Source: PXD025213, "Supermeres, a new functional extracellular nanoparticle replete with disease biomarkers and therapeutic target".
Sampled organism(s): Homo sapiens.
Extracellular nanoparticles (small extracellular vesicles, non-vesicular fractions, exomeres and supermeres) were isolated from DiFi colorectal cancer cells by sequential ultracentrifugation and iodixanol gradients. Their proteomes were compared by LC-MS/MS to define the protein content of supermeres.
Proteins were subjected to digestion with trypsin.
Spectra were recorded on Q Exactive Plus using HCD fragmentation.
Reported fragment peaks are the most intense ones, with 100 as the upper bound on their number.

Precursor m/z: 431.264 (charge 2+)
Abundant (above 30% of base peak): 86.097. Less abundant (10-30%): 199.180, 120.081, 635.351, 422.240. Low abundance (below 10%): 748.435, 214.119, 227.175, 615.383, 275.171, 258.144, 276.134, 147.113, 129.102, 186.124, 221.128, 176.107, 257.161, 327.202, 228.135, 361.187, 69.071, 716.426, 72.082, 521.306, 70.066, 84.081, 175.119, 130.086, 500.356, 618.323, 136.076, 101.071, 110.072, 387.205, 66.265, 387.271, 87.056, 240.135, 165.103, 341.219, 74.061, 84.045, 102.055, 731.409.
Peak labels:
* 86.097 = immonium L/I
* 199.180 = a(2)
* 120.081 = immonium F
* 635.351 = y(5)
* 422.240 = y(3)
* 748.435 = y(6)
* 214.119 = internal NV
* 227.175 = b(2)
* 275.171 = y(2)
* 258.144 = y(2)-17
* 276.134 = internal FQ
* 147.113 = y(1)
* 129.102 = y(1)-18
* 186.124 = internal NV-28
* 257.161 = y(2)-18
* 327.202 = internal LNV
* 228.135 = internal LN
* 361.187 = internal NVF
* 72.082 = immonium V
* 521.306 = y(4)
* 84.081 = immonium K-17
* 130.086 = y(1)-17
* 618.323 = y(5)-17
* 101.071 = immonium Q
* 87.056 = immonium N
* 341.219 = b(3)
* 84.045 = immonium Q-17
* 731.409 = y(6)-17
Candidate peptides:
- ILNVFQK - very high, 99%
Modifications: none
Elemental formula: C41H68N10O10
Bonds covered: 6 of 6
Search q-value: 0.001
From protein: Protocadherin Fat 1 (FAT1, Q14517)
Measured neutral mass: 860.513 Da
Residues the ladder does not order: none
Further peaks fit a co-eluting peptide: FTDILVR (2+), giving y(1) 175.119, y(3) 387.271, y(4) 500.356, y(5) 615.383, y(6) 716.426